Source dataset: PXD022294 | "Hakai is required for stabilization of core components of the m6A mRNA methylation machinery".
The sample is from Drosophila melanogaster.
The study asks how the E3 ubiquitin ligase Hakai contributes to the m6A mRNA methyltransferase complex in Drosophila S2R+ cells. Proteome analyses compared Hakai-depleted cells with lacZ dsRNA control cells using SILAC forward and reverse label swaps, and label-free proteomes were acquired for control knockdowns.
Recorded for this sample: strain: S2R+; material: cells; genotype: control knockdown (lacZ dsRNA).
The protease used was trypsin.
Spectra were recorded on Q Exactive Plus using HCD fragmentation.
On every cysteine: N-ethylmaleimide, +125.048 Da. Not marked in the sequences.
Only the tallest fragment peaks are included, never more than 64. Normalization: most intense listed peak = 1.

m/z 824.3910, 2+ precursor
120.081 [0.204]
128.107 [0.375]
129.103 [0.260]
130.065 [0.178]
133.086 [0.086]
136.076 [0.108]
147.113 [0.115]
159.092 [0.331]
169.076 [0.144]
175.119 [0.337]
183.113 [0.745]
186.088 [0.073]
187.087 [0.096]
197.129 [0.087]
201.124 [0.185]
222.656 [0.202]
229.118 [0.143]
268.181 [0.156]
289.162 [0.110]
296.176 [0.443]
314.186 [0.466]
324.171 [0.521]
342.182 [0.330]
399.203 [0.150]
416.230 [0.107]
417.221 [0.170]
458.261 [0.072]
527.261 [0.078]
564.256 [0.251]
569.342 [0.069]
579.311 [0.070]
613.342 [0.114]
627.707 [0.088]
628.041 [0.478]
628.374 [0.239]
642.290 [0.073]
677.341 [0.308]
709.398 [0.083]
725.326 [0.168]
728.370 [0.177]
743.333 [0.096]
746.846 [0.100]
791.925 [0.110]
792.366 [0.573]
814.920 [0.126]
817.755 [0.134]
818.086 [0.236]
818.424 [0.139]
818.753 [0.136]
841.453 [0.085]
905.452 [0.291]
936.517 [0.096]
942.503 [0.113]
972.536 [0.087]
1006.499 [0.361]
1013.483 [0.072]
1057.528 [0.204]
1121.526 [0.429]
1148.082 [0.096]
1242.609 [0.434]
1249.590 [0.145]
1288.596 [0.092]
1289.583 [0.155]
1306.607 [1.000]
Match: (+42.01)-LWGQDTIDLM(+15.99)QNR
How sure: more likely than not
Observed mass: 1646.767 Da
Matched peaks:
- 128.107: a1
- 159.092: imm(W)
- 175.119: y1
- 186.088: internal-GQ
- 201.124: internal-ID-28
- 229.118: internal-ID
- 289.162: y2
- 314.186: a2
- 324.171: b2-18
- 342.182: b2
- 399.203: b3
- 417.221: y3
- 527.261: b4
- 564.256: y4
- 613.342: y5-64
- 642.290: b5
- 677.341: y5
- 725.326: b6-18
- 728.370: y6-64
- 743.333: b6
- 746.846: y12^2
- 792.366: y6
- 841.453: y7-64
- 905.452: y7
- 942.503: y8-64
- 1006.499: y8
- 1057.528: y9-64
- 1121.526: y9
- 1242.609: y11-64
- 1249.590: y10
- 1288.596: y11-18
- 1289.583: y11-17
- 1306.607: y11